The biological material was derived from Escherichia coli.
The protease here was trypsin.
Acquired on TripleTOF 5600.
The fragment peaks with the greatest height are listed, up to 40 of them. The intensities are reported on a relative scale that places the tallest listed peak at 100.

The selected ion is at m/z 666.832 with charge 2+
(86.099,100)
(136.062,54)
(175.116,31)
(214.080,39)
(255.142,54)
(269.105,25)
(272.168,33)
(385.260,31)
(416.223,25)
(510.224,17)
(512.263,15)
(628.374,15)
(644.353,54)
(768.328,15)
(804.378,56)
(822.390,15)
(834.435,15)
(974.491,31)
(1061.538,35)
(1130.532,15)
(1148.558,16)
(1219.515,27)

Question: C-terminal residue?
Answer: That is arginine (R).

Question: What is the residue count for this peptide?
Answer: Peptide length = 13 residues.

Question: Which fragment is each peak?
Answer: 175.116 [y1+] | 272.168 [y2+] | 385.260 [y3+] | 644.353 [y6+] | 804.378 [y7+] | 974.491 [y9+] | 1061.538 [y10+] | 1148.558 [y11+] | 416.223 [b5+] | 255.142 [y2-NH3+] | 1130.532 [y11-H2O+] | 86.099 [immonium L/I]

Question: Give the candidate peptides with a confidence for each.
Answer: IASSGLC(cam)GSDLPR
Confidence: confident, 99%

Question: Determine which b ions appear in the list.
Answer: b5.

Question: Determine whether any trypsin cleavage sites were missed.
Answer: No site was missed.